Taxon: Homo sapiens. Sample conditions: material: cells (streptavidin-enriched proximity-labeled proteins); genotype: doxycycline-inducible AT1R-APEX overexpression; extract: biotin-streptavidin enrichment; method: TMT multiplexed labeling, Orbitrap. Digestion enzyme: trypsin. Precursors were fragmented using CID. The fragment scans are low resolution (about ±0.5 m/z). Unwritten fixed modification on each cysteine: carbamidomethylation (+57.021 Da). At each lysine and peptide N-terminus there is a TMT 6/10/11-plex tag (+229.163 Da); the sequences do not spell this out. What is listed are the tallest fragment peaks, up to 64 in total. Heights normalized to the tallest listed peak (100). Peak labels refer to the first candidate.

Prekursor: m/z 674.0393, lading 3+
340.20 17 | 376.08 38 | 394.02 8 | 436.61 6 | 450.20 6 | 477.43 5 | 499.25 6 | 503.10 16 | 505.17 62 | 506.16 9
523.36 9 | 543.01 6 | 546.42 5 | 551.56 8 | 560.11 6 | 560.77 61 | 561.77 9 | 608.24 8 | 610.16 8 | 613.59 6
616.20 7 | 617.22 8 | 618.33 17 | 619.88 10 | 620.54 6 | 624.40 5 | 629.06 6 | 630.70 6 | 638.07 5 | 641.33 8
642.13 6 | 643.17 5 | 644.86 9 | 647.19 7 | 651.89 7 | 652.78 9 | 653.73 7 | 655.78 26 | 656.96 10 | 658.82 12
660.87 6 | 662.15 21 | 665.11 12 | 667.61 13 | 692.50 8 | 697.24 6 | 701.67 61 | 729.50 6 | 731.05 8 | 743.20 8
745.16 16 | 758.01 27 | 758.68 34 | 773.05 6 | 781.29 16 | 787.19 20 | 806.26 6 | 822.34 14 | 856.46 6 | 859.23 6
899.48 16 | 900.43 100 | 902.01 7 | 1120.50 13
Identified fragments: {"376.08": "y1", "505.17": "y2", "618.33": "y3", "781.29": "y4", "1120.50": "y7", "560.77": "y7²⁺", "617.22": "y8²⁺", "787.19": "b5", "900.43": "b6", "499.25": "b7²⁺", "701.67": "b10²⁺", "758.68": "b11²⁺", "506.16": "y2+i"}
What it could be:
- NEEQGIPLEYLEK, high
Formula: C85[13C]8H148N18[15N]2O29 | Calculated mass: 2019.0930 Da | Share of listed intensity explained: 49% | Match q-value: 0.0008 | From protein: Deoxycytidine kinase (DCK, P27707) | Protein positions: 195-207 | Organism: Homo sapiens | Neutral mass: 2019.096 Da | Residues the ladder does not order: N1-G5, L8-E9